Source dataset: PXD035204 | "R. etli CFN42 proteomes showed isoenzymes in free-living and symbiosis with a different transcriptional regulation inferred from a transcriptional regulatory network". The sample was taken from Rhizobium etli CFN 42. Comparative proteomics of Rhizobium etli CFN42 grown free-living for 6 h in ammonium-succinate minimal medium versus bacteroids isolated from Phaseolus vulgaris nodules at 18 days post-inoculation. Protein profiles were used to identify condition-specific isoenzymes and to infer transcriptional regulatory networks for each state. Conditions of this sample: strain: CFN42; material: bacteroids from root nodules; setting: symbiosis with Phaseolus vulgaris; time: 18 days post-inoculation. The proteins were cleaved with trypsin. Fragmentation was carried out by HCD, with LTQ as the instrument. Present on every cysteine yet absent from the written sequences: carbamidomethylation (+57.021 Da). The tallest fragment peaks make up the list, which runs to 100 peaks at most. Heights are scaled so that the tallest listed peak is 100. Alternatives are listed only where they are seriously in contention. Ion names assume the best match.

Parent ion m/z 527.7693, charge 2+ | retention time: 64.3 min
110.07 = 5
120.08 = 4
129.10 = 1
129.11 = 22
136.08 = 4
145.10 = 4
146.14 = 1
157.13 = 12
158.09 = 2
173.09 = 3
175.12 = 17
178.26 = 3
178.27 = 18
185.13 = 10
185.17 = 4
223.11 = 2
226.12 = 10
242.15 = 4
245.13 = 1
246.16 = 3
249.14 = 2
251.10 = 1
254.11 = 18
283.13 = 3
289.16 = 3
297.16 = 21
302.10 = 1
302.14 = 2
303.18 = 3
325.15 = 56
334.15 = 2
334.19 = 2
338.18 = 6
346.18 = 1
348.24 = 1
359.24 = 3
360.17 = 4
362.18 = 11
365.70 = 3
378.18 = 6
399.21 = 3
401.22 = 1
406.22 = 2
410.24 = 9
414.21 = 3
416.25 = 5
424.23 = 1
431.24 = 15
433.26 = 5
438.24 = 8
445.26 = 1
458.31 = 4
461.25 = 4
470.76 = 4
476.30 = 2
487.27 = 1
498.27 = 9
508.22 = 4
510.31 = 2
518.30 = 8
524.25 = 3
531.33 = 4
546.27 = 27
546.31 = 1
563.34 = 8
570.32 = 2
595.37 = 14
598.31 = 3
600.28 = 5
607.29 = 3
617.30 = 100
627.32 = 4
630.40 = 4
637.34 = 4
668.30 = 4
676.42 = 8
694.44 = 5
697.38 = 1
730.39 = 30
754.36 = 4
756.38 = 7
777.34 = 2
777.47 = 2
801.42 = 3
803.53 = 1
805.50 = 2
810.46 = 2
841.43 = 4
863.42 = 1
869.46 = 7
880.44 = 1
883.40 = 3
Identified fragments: 157.13 -> int AI-CO | 158.09 -> y1-NH3 | 175.12 -> y1 | 185.13 -> int AI | 226.12 -> a3 | 254.11 -> b3 | 297.16 -> a4 | 303.18 -> y2 | 325.15 -> b4 | 365.70 -> y6++ | 401.22 -> y7++ | 410.24 -> a5 | 414.21 -> y3-NH3 | 431.24 -> y3 | 438.24 -> b5 | 546.27 -> y4 | 600.28 -> y5-NH3 | 617.30 -> y5 | 730.39 -> y6 | 801.42 -> y7
What it could be:
#1 [Gln->pyro-Glu]-QAAAIADQQR - almost certain, 99%
Modifications: cyclisation to pyroglutamate on the N-terminus
Calculated mass: 1053.5203 Da
Precursor error: +3.5 ppm
Intensity explained: 55%
Cleavages seen: 7 of 9
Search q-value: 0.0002
Protein: tRNA uridine 5-carboxymethylaminomethyl modification enzyme MnmG (mnmG, Q2K2S1)
Position in protein: 550-559
Neutral mass: 1053.524 Da